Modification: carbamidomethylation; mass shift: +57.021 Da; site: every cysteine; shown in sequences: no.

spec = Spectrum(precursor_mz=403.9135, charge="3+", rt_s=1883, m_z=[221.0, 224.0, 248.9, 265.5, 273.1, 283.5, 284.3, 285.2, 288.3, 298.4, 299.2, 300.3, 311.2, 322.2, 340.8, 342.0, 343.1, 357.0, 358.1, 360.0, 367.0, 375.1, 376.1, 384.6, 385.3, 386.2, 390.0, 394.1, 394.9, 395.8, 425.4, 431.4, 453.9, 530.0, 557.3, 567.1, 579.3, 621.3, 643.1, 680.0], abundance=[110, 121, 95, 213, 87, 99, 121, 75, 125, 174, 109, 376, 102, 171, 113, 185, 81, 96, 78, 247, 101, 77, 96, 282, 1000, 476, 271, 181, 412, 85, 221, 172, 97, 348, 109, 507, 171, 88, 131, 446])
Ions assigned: 322.2: y6 2+; 340.8: b7 2+; 342.0: y3-H2O; 357.0: b4; 360.0: y3; 390.0: b8 2+; 453.9: b5; 530.0: y5; 567.1: b6; 643.1: y6; 680.0: b7
Peptide call: AADVPIIVAVNK 99%
Mods: none
Chemical formula: C55H96N14O16
Calculated monoisotopic mass: 1208.7129 Da
Mass error: +4.8 ppm
Bonds covered: 6 of 11
From protein: Translation initiation factor IF-2 (infB, A0A2T5IKA0)
Location: 418-429
Organism: Trichococcus patagoniensis
Precursor neutral mass: 1208.719 Da

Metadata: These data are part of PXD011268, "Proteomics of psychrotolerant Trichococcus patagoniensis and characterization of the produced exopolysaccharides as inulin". Origin (species): Trichococcus patagoniensis. Sample details: strain: DSM 18806T; material: cells; treatment: growth at 0 °C; extract: French press lysate, in-gel tryptic digest; fraction: gel slice a. The enzyme used for digestion was trypsin. MS instrument: LTQ Orbitrap | fragmentation: CID. The fragment scans are low resolution (about ±0.5 m/z).